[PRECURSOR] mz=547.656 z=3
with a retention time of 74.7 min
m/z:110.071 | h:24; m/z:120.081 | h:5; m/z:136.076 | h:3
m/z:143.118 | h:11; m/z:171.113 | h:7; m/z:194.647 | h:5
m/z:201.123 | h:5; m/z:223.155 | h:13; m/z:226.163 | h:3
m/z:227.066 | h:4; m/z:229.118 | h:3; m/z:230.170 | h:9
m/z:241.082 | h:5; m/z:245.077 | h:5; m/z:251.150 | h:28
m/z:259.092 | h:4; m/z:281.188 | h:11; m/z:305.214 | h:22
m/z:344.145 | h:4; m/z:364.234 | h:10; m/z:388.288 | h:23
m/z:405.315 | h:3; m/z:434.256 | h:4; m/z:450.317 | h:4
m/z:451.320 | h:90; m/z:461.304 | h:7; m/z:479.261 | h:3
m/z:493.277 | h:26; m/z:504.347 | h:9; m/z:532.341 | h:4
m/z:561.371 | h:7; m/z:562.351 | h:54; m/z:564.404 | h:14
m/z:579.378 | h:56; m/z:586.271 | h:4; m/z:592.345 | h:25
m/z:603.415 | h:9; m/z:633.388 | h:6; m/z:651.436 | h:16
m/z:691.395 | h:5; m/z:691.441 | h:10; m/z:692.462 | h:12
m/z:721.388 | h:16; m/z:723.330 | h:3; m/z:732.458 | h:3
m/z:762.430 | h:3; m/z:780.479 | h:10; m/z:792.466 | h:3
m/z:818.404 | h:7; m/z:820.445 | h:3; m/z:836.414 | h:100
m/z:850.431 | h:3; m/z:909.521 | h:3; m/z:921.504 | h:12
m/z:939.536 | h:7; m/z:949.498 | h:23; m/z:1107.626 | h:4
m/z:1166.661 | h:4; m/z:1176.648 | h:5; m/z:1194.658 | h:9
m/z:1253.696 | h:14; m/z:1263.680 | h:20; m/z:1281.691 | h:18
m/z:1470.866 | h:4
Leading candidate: HLLEVEDLLQK[+304.2071]
Confidence in the match: secure, 99%
Modifications: a TMTpro tag on K11
Elemental formula: C68[13C]7H126N16[15N]2O22
Theoretical neutral mass: 1639.9470 Da
Explained intensity: 65%
Backbone bonds with an ion: 9 of 10
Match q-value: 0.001
Residues the ladder does not order: H1-L2
Explained peaks:
y1 451.320
y1 2+ 226.163
y2 579.378
y3 692.462
b2 251.150
b3 364.234
b4 493.277
b5 592.345
b6 721.388
b7 836.414
b8 949.498
y2-H2O 561.371
y2-NH3 562.351
b7-H2O 818.404
a2 223.155
a8 921.504
internal EV-CO 201.123
internal ED-H2O 227.066
internal EV 229.118
internal ED 245.077
internal VED 344.145
imm(H) 110.071
whole tag 305.214

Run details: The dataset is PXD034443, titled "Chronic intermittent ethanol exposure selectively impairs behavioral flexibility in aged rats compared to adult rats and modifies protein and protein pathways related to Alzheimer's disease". Sample: Rattus norvegicus. The sample: material: hippocampus; time: young adult (8 weeks old at start); tmt mix: ethanol gavage and water gavage rats; fraction: 21. Digestion: trypsin. MS instrument: Q Exactive HF.